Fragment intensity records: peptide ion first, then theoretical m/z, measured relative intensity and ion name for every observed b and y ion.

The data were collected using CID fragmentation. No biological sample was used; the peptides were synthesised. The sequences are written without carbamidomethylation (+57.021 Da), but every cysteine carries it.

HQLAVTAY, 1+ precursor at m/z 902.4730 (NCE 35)
<pre>
1) 253.118 / 0.1 [y2]
2) 266.125 / 4.9 [b2]
3) 354.166 / 0.9 [y3]
4) 379.209 / 8.6 [b3]
5) 450.246 / 21.0 [b4]
6) 453.234 / 1.1 [y4]
7) 524.271 / 0.5 [y5]
8) 549.314 / 60.5 [b5]
9) 637.356 / 5.0 [y6]
10) 650.362 / 29.4 [b6]
11) 721.399 / 100.0 [b7]
12) 765.414 / 4.8 [y7]
</pre>

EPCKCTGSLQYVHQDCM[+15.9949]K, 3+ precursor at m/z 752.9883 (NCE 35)
<pre>
1) 227.103 / 1.1 [b2]
2) 227.593 / 1.1 [y3^2]
3) 258.118 / 1.2 [b4^2]
4) 285.107 / 0.3 [y4^2]
5) 294.148 / 1.5 [y2]
6) 338.133 / 1.4 [b5^2]
7) 349.136 / 0.7 [y5^2]
8) 387.133 / 1.5 [b3]
9) 417.665 / 11.0 [y6^2]
10) 454.179 / 15.9 [y3]
11) 467.199 / 4.3 [y7^2]
12) 515.228 / 0.7 [b4]
13) 517.226 / 2.0 [b9^2]
14) 548.731 / 9.5 [y8^2]
15) 569.206 / 7.8 [y4]
16) 581.255 / 3.5 [b10^2]
17) 612.760 / 1.2 [y9^2]
18) 662.787 / 9.7 [b11^2]
19) 669.302 / 6.2 [y10^2]
20) 675.259 / 5.7 [b5]
21) 697.264 / 13.4 [y5]
22) 712.321 / 7.2 [b12^2]
23) 741.329 / 100.0 [y12^2]
24) 776.307 / 1.5 [b6]
25) 780.850 / 4.6 [b13^2]
26) 791.853 / 15.3 [y13^2]
27) 833.328 / 2.4 [b7]
28) 834.323 / 22.9 [y6]
29) 844.880 / 4.4 [b14^2]
30) 871.868 / 28.0 [y14^2]
31) 902.393 / 7.6 [b15^2]
32) 920.360 / 1.6 [b8]
33) 933.392 / 10.2 [y7]
34) 935.916 / 11.9 [y15^2]
35) 982.408 / 2.2 [b16^2]
36) 1015.931 / 4.3 [y16^2]
37) 1033.444 / 3.7 [b9]
38) 1055.926 / 12.8 [b17^2]
39) 1064.458 / 5.1 [y17^2]
40) 1096.455 / 8.8 [y8]
41) 1161.503 / 1.3 [b10]
42) 1224.514 / 2.1 [y9]
43) 1324.566 / 0.2 [b11]
44) 1424.630 / 1.2 [y11]
</pre>

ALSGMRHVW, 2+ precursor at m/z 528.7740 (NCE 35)
<pre>
1) 185.128 / 4.9 [b2]
2) 205.097 / 12.8 [y1]
3) 272.160 / 2.5 [b3]
4) 299.166 / 0.1 [y4^2]
5) 304.166 / 16.9 [y2]
6) 329.182 / 0.8 [b4]
7) 377.195 / 27.0 [b7^2]
8) 393.197 / 4.4 [y6^2]
9) 426.729 / 100.0 [b8^2]
10) 436.713 / 52.0 [y7^2]
11) 441.224 / 3.0 [y3]
12) 460.222 / 0.6 [b5]
13) 493.255 / 9.5 [y8^2]
14) 597.326 / 5.2 [y4]
15) 616.324 / 5.0 [b6]
16) 728.366 / 3.0 [y5]
17) 753.382 / 50.9 [b7]
18) 785.388 / 8.1 [y6]
19) 852.451 / 25.7 [b8]
20) 872.420 / 29.8 [y7]
</pre>